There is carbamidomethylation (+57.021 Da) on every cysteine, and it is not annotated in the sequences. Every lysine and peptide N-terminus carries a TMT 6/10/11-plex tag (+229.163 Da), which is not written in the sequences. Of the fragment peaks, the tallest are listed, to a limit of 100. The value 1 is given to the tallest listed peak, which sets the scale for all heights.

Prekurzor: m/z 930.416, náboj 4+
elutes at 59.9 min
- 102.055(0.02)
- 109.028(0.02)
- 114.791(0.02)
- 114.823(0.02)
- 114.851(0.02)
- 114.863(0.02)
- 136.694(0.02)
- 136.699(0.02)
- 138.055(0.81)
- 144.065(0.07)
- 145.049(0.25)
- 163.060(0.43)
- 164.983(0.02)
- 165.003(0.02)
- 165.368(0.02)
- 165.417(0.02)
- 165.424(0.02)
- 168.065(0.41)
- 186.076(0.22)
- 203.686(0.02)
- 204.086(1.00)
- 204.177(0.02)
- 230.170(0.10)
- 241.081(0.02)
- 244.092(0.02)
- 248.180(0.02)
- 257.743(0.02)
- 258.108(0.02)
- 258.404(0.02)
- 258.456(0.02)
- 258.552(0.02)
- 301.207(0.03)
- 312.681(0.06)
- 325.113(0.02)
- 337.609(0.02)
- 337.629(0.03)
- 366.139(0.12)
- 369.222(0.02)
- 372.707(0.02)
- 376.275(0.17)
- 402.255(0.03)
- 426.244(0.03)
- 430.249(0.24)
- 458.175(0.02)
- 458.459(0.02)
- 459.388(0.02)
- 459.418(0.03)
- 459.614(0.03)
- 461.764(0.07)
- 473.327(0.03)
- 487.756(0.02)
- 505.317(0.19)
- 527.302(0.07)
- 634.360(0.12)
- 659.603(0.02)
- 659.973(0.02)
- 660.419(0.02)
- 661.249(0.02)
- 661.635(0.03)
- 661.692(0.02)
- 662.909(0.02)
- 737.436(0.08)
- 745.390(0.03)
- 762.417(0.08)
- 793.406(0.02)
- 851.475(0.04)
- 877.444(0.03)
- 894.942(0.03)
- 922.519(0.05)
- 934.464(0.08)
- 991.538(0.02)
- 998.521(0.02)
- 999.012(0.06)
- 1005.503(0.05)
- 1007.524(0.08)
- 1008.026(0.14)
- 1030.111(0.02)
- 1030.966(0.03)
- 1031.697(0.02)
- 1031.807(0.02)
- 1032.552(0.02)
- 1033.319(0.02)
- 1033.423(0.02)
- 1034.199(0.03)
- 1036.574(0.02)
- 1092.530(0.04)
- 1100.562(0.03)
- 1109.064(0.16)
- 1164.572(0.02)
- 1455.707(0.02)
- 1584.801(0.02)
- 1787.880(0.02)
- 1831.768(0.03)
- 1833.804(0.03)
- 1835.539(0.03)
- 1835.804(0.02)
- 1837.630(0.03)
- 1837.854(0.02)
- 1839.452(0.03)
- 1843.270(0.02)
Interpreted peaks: [(376.275, "y1 +K"), (505.317, "y2 +E"), (634.360, "y3 +E"), (762.417, "y4 +Q"), (877.444, "y5 +D"), (934.464, "y6 +G"), (1005.503, "y7 +A"), (1092.530, "y8 +S"), (1584.801, "y13"), (301.207, "b1 +A"), (430.249, "b2 +E"), (527.302, "b3 +P"), (737.436, "b5 +PL"), (851.475, "b6 +N"), (922.519, "b7 +A"), (745.390, "y4-NH3"), (372.707, "y4-H2O 2+"), (991.538, "b8-H2O"), (402.255, "a2"), (138.055, "ox HexNAc fragment"), (144.065, "ox HexNAc fragment"), (168.065, "ox HexNAc-2H2O"), (186.076, "ox HexNAc-H2O"), (204.086, "ox HexNAc"), (366.139, "ox HexHexNAc"), (1007.524, "Y0 2+"), (1109.064, "Y1 2+"), (244.092, "int. DQ"), (258.108, "int. QE"), (102.055, "imm. E"), (230.170, "cleaved tag"), (1008.026, "Y0 2+ M+1")]
Sequence: AEPPLN[Glycan:HexNAc2Hex8]ASAGDQEEK with an M+2 precursor
P(correct): 90%
Next best: none found
Molecular formula: C144[13C]8H248N22[15N]2O81
Monoisotopic mass: 3715.6234 Da
Matched intensity: 67%
Backbone bonds with an ion: 13 of 14
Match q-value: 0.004
Protein match: Hypoxia up-regulated protein 1 (Hyou1, Q9JKR6)
Protein's organism: Mus musculus
Order not shown by the fragments: P4-L5

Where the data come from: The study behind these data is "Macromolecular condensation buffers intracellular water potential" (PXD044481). The sample is from Mus musculus. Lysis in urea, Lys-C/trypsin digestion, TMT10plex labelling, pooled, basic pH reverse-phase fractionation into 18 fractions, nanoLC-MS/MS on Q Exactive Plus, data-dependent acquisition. The proteins had been digested by trypsin. For these spectra the fragmentation method was HCD.